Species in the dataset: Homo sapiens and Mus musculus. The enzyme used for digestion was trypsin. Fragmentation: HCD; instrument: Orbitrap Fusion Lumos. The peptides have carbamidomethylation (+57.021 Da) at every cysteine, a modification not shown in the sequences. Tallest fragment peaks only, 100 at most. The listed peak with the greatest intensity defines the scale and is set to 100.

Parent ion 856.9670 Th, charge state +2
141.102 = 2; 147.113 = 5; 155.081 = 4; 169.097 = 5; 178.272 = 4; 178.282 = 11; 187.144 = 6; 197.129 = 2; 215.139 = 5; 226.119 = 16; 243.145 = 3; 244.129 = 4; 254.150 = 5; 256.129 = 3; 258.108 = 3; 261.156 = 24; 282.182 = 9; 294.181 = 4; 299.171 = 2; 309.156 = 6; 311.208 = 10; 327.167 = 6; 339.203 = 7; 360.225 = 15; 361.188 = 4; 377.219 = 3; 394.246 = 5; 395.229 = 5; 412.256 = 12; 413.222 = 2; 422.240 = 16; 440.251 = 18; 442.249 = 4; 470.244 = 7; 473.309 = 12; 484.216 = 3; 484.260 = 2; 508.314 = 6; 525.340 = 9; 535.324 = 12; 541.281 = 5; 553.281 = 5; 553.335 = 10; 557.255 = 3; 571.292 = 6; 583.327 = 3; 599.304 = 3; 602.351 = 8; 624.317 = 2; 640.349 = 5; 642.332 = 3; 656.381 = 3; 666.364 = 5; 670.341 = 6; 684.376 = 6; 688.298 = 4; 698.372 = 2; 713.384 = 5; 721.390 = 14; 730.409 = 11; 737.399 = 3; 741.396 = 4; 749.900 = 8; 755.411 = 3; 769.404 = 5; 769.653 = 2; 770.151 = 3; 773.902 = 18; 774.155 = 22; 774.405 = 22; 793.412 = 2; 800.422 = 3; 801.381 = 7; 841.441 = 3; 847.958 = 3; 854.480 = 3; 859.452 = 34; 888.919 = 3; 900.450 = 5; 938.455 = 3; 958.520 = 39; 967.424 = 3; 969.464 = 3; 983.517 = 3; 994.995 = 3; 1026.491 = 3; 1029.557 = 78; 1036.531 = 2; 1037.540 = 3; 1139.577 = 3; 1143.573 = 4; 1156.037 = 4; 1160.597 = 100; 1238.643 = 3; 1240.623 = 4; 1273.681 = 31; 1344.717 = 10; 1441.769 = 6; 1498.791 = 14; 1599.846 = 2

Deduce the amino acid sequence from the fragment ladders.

For precursor m/z 856.9670 and charge 2+: neutral mass 1711.919 Da.

The y series goes from the C-terminus, and its starting value is water plus a proton (19.018):
y1 147.113: +128.095 = K
y2 261.156: +114.043 = N
y3 360.225: +99.069 = V
y4 473.309: +113.084 = L/I
y5 602.351: +129.042 = E
y6 730.409: +128.058 = Q
y7 859.452: +129.043 = E
y8 958.520: +99.068 = V
y9 1029.557: +71.037 = A
y10 1160.597: +131.040 = M
y11 1273.681: +113.084 = L/I
y12 1344.717: +71.036 = A
y13 1441.769: +97.052 = P
y14 1498.791: +57.022 = G
y15 1599.846: +101.055 = T
MH+ exceeds the last y ion by 113.08, corresponding to L/I

b series, read from the N-terminus, starting from a proton (1.007):
b2 215.139: +214.132 = a gap, perhaps L/I + T
b? 440.251: +225.112 = a gap, perhaps P + Q
b? 553.335: +113.084 = L/I
b? 684.376: +131.041 = M
b? 755.411: +71.035 = A
b? 854.480: +99.069 = V
b? 983.517: +129.037 = E
b? 1240.623: +257.106 = a gap, perhaps A + W, or E + Q

The peptide LTGPALMAVEQELVNK is the match, with a theoretical mass of 1711.918 Da. The ladders do not distinguish L from I.

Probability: 0.99
Peaks accounted for: 147.113 y1; 261.156 y2; 360.225 y3; 473.309 y4; 602.351 y5; 730.409 y6; 859.452 y7; 958.520 y8; 1029.557 y9; 1160.597 y10; 1273.681 y11; 1344.717 y12; 1441.769 y13; 721.390 y13++; 1498.791 y14; 749.900 y14++; 1599.846 y15; 800.422 y15++; 215.139 b2; 440.251 b5; 553.335 b6; 684.376 b7; 755.411 b8; 854.480 b9; 983.517 b10; 1240.623 b12; 243.145 y2-H2O; 244.129 y2-NH3; 713.384 y6-NH3; 841.441 y7-H2O; 1143.573 y10-NH3; 197.129 b2-H2O; 254.150 b3-H2O; 422.240 b5-H2O; 535.324 b6-H2O; 666.364 b7-H2O; 737.399 b8-H2O; 187.144 a2; 412.256 a5; 525.340 a6; 656.381 a7; 847.958 precursor-H2O++; 141.102 int. PA-CO; 155.081 int. GP; 169.097 int. PA; 226.119 int. GPA; 256.129 int. TGP; 258.108 int. EQ; 282.182 int. PAL; 327.167 int. TGPA; 339.203 int. GPAL; 413.222 int. PALM; 484.260 int. PALMA; 583.327 int. PALMAV